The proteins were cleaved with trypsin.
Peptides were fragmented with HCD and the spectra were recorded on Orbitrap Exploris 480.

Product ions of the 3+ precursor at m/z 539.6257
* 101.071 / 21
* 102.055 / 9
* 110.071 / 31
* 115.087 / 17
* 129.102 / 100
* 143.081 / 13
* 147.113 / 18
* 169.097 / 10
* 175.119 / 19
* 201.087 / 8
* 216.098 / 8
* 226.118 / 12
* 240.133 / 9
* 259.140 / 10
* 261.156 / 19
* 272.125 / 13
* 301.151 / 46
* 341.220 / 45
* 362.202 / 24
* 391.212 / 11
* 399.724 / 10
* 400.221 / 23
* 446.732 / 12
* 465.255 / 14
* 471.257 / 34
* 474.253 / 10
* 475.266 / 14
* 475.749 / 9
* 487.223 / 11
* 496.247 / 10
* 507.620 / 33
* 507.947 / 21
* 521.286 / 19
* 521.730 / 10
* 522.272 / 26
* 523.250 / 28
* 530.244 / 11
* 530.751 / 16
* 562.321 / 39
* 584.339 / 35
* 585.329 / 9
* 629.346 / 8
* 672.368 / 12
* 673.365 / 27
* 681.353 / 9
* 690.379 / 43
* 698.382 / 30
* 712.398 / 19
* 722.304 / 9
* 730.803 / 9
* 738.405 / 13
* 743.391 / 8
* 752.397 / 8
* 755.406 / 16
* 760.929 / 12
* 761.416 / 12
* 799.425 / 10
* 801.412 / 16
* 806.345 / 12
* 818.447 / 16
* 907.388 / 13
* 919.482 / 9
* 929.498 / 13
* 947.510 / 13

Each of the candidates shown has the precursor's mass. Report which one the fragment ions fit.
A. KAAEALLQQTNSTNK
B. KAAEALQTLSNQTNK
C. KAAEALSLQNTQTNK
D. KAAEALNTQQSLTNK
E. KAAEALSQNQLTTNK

Option D. Matched b and y ion counts: 6 for A, 7 for B, 6 for C, 12 for D and 8 for E.

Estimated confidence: near certain
Peak assignments:
y1	147.11
y2	261.16
y3	362.20
y5	562.32
y6	690.38
y7	818.45
y8	919.48
b4	400.22
b5	471.26
b6	584.34
b7	698.38
b8	799.43
y1-H2O	129.10
y6-H2O	672.37
y7-NH3	801.41
b7-NH3	681.35
b8-H2O++	391.21
int AAE	272.13
Q immonium	101.07
E immonium	102.06